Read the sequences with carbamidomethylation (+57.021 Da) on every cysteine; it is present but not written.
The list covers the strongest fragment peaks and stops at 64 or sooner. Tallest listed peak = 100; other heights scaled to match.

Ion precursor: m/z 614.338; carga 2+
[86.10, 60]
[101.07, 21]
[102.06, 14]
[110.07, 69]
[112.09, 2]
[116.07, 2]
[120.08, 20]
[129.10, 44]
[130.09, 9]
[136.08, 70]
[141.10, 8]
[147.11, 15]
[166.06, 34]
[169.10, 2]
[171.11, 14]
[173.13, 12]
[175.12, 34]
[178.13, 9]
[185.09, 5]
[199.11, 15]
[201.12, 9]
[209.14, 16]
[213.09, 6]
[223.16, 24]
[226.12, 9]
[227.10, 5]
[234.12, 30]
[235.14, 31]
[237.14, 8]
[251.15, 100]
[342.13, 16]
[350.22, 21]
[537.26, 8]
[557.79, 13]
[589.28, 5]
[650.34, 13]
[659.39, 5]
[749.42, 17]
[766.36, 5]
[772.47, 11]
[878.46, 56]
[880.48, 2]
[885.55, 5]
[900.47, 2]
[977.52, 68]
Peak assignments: 175.12: y1, 537.26: y5, 650.34: y6, 749.42: y7, 878.46: y8, 977.52: y9, 557.79: y10^2, 251.15: b2, 350.22: b3, 223.16: a2, 173.13: int LS-CO, 201.12: int LS, 209.14: int HV-CO, 237.14: int HV, 86.10: immonium L/I, 102.06: immonium E, 110.07: immonium H, 112.09: immonium R-NH3
Sequence: LHVEVLSTSSR
Confidence: 99%
PTMs: none; Formula: C52H90N16O18; Calculated monoisotopic mass: 1226.6619 Da; Bonds covered: 7 of 10; Measured neutral mass: 1226.661 Da; Order taken from the database: S7-S10

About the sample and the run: Species sampled: Arabidopsis thaliana. The sample: strain: Col-0; material: roots; treatment: naphthyl acetic acid; dose: 5 µM; time: 3 days after treatment (17 days growth); medium: 0.3x Murashige and Skoog, 1% sucrose, liquid; extract: anti-GFP co-immunoprecipitation of crosslinked microsomes. Enzymatic digestion was performed using trypsin. The spectra were recorded on Q Exactive.